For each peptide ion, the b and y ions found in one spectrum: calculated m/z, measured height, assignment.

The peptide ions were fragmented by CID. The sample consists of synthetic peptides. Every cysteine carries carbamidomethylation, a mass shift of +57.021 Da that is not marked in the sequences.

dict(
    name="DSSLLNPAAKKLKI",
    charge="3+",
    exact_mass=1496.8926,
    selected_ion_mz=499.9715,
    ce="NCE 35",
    peak_mz=[203.0663, 290.0983, 386.2762, 403.1823, 434.8026, 491.8240, 516.2664, 548.3661, 604.9081, 648.4241, 683.9062],
    abundance=[60, 20, 20, 40, 40, 150, 10, 1000, 240, 580, 50],
    ion=["b2", "b3", "y7²⁺", "b4", "y8²⁺", "y9²⁺", "b5", "y10²⁺", "y11²⁺", "y12²⁺", "b13²⁺"]
)

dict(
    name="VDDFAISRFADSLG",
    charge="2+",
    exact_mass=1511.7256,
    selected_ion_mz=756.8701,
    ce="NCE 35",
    peak_mz=[276.1554, 330.1296, 391.1823, 452.7298, 462.2195, 477.1980, 526.2640, 548.2351, 561.7825, 592.3090, 609.2878, 619.2960, 649.8224, 661.3192, 662.8120, 707.3359, 719.3541, 748.3512, 765.3890, 852.4210, 904.4523, 965.5051, 1036.5422, 1051.5208, 1122.5579, 1183.6106, 1237.5848, 1324.6168],
    abundance=[32, 21, 74, 11, 32, 21, 85, 85, 85, 53, 128, 96, 32, 383, 702, 53, 1000, 64, 74, 298, 181, 128, 85, 128, 372, 21, 213, 149],
    ion=["y3", "b3", "y4", "b8²⁺", "y5", "b4", "b9²⁺", "b5", "b10²⁺", "y11²⁺", "y6", "b11²⁺", "y12²⁺", "b6", "b12²⁺", "y13²⁺", "b13²⁺", "b7", "y7", "y8", "b8", "y9", "y10", "b9", "b10", "y11", "b11", "b12"]
)

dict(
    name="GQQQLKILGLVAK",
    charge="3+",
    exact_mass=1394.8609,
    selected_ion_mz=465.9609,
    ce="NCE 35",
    peak_mz=[186.0873, 218.1499, 300.7076, 314.1459, 317.2183, 342.1954, 357.2496, 398.7374, 421.2971, 430.3024, 455.2794, 477.8391, 483.7902, 487.3239, 540.3322, 541.8684, 555.2885, 589.8664, 600.4079, 605.8977, 625.3850, 669.9270, 683.3835, 713.4920, 796.4676],
    abundance=[100, 10, 50, 10, 20, 80, 50, 110, 80, 40, 200, 40, 10, 530, 20, 90, 90, 10, 220, 1000, 10, 20, 40, 130, 50],
    ion=["b2", "y2", "y6²⁺", "b3", "y3", "b6²⁺", "y7²⁺", "b7²⁺", "y8²⁺", "y4", "b8²⁺", "y9²⁺", "b9²⁺", "y5", "b10²⁺", "y10²⁺", "b5", "b11²⁺", "y6", "y11²⁺", "b12²⁺", "y12²⁺", "b6", "y7", "b7"]
)

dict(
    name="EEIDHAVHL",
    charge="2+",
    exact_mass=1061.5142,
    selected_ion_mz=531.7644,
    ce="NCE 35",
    peak_mz=[259.0925, 269.1608, 288.6663, 346.1797, 368.2292, 372.1765, 402.7218, 439.2664, 466.2170, 467.2431, 487.2035, 576.3253, 624.2624, 691.3522, 695.2995, 794.3679, 804.4363, 931.4268],
    abundance=[120, 260, 90, 50, 70, 20, 300, 160, 1000, 340, 40, 160, 50, 230, 30, 210, 190, 40],
    ion=["b2", "y2", "y5²⁺", "y6²⁺", "y3", "b3", "y7²⁺", "y4", "b8²⁺", "y8²⁺", "b4", "y5", "b5", "y6", "b6", "b7", "y7", "b8"]
)

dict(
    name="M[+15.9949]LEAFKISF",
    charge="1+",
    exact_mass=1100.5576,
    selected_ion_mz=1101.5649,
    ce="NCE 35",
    peak_mz=[366.2024, 390.1693, 461.2065, 494.2973, 608.2748, 641.3657, 712.4028, 736.3698, 841.4454, 849.4539, 936.4859, 954.5295],
    abundance=[10, 40, 90, 110, 220, 70, 80, 170, 40, 1000, 300, 30],
    ion=["y3", "b3", "b4", "y4", "b5", "y5", "y6", "b6", "y7", "b7", "b8", "y8"]
)

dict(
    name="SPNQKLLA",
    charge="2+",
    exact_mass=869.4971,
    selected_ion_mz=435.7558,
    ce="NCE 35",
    peak_mz=[185.0921, 203.1390, 299.1350, 316.2231, 334.6899, 343.7134, 391.2320, 392.2398, 427.1936, 444.3181, 555.2885, 572.3766, 668.3726, 686.4196, 781.4567, 783.4723],
    abundance=[60, 150, 30, 20, 100, 150, 1000, 260, 510, 80, 90, 50, 360, 120, 140, 10],
    ion=["b2", "y2", "b3", "y3", "b6²⁺", "y6²⁺", "b7²⁺", "y7²⁺", "b4", "y4", "b5", "y5", "b6", "y6", "b7", "y7"]
)